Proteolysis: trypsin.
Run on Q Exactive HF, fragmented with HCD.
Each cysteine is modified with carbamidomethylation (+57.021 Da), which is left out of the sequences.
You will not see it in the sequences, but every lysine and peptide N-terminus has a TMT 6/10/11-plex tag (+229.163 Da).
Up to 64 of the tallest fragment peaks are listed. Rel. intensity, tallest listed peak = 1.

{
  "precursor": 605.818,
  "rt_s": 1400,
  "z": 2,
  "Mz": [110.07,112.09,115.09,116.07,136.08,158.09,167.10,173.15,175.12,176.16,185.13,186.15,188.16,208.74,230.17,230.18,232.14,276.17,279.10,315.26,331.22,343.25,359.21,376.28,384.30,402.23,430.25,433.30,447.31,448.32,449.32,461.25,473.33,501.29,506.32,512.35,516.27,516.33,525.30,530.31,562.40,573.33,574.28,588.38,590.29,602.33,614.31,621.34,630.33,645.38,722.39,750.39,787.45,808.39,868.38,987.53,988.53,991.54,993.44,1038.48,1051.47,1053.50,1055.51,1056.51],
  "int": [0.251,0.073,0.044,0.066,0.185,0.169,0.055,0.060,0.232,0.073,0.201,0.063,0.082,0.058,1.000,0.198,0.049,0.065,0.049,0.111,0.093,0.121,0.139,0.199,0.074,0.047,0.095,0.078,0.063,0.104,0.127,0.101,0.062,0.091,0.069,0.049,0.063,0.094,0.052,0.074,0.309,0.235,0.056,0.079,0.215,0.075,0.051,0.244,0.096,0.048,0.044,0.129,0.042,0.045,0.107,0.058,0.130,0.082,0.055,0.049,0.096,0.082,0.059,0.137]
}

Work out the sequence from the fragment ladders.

The precursor has m/z 605.818 and charge 2+, which gives a neutral mass of 1209.621 Da.

With water plus a proton (19.018) as the starting point, the y ladder from the C-terminus reads:
y1 175.12: +156.10 = R
y2 232.14: +57.02 = G
y4 461.25: +229.11 = a gap (could be Q + T, in either order)
y5 590.29: +129.04 = E
y7 868.38: +278.09 = a gap (could be D + Y, or F + M, or M + M(+15.99), in either order)
From the end of the y ladder to the whole peptide (MH+): 342.25 = L/I with the terminal +229.16

The b ions, taken from the N-terminus, build up from a proton (1.007):
b1 343.25: +342.24 = L/I with the terminal +229.16
b2 506.32: +163.07 = Y
b3 621.34: +115.02 = D
b4 750.39: +129.05 = E

These singly charged ions give only part of the sequence: LYDE<gap 229.11>GR. L = Leu or Ile.

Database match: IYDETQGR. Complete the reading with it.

229.11 = TQ (calculated 229.106)
Calculated mass 1209.619 Da; observed 1209.621 Da.

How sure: 99%
Fragment annotation:
ion	m/z
tag ion	230.17
b3	621.34
y1	175.12
y5	590.29
Imm-Y	136.08
y1-NH3	158.09
b4	750.39
b1	343.25
a1	315.26
y7	868.38
y4	461.25
Imm-R-NH3	112.09
b2	506.32
y2	232.14
a4	722.39